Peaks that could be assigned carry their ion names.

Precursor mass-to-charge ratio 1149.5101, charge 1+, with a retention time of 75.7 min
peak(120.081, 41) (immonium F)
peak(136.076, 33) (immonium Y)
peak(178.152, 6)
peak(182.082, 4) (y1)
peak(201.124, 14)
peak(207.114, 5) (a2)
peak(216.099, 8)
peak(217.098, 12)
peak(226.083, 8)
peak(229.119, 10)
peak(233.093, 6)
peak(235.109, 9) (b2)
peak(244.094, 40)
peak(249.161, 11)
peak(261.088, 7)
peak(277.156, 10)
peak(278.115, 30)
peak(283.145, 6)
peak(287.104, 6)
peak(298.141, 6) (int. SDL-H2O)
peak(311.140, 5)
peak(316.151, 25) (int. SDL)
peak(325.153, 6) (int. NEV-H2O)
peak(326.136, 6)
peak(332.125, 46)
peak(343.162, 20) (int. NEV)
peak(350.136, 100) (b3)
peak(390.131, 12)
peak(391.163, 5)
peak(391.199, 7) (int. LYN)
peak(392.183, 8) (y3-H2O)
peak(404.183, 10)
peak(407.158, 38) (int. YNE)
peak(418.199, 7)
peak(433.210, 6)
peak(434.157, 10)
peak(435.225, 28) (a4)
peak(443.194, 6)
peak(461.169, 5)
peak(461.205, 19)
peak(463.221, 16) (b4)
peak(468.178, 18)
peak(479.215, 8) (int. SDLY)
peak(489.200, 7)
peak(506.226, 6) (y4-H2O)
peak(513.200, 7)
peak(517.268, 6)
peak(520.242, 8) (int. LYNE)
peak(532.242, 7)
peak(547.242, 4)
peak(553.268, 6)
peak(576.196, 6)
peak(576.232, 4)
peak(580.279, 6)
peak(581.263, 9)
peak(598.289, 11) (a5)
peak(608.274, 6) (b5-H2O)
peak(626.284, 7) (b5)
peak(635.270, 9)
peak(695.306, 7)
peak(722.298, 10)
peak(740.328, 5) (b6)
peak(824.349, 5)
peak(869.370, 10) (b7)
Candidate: FSDLYNEVY, 99%
Precursor error: +0.2 ppm; Share of listed intensity explained: 49%; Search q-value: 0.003; From protein: Spermine oxidase (SMOX, Q9NWM0); Residues: 139-147; Protein's organism: Homo sapiens

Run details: The sample was prepared from Homo sapiens. Recorded for this sample: strain: HCT116; material: colon cancer cells. Protease treatment was omitted before the peptides were measured. Spectrometer: Orbitrap Fusion Lumos.